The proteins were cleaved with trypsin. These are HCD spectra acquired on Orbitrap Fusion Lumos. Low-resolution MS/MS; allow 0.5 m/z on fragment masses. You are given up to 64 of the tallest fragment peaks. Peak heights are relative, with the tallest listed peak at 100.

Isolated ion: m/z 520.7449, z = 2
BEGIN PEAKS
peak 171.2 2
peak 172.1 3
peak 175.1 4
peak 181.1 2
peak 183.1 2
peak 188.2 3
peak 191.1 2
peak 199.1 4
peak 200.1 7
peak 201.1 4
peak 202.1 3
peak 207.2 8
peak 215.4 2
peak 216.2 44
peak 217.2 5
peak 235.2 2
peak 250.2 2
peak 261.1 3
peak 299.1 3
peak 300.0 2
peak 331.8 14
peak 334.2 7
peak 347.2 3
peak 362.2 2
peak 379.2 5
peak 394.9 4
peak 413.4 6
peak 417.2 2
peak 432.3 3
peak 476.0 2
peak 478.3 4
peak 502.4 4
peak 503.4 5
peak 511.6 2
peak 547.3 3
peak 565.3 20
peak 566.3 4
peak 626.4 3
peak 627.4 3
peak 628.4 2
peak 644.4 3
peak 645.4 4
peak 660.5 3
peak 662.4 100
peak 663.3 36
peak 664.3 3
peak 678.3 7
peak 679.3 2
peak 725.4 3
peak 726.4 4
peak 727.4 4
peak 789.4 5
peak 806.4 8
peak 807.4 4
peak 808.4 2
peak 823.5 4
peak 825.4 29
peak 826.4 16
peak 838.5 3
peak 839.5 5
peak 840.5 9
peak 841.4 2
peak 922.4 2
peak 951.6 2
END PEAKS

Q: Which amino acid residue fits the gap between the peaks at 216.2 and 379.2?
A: The difference is 163.0, which corresponds to tyrosine (Y), residue mass 163.1.

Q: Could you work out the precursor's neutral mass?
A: 1039.475 Da, which is the difference m/z − 1.00728 multiplied by 2.

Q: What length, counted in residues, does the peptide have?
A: Length: 9 residues.

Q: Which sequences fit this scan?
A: TNYPSMTAR
How sure: 0.99
Alternatives: nothing close

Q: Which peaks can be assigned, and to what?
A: 175.1 is y1; 188.2 is a2; 199.1 is b2-NH3; 216.2 is b2; 331.8 is y6++; 347.2 is y3; 362.2 is b3-NH3; 379.2 is b3; 478.3 is y4; 547.3 is y5-H2O; 565.3 is y5; 566.3 is y5 iso1; 644.4 is y6-H2O; 645.4 is y6-NH3; 662.4 is y6; 663.3 is y6 iso1; 825.4 is y7; 826.4 is y7 iso1